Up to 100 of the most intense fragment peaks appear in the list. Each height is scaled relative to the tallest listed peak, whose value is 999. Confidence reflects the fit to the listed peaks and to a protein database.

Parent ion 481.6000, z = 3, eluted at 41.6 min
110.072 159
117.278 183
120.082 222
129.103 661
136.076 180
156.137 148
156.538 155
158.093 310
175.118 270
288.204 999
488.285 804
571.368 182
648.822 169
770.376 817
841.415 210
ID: ERGLAAGDAIAEIR via the M+1 peak
Certainty: high
Theoretical neutral mass: 1440.7685 Da
Bond coverage: 5 of 13
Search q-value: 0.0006
Protein's organism: Homo sapiens
Precursor neutral mass: 1441.778 Da (M+1 peak)
Peak annotations: 158.09 (y1-NH3), 175.12 (y1), 288.20 (y2), 488.29 (y4), 770.38 (b8), 841.42 (b9)

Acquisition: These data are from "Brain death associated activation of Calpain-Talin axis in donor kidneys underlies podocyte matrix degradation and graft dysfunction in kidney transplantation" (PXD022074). The biological material was derived from Homo sapiens. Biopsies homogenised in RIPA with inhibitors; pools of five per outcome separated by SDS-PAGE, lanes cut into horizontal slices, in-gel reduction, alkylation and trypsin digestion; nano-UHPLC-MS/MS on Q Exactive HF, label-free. The sample: run type: fraction series; material: kidney cortex biopsy, pooled; fraction: gel slice 22. The sample was digested using trypsin. Mass spectrometer used: Q Exactive HF.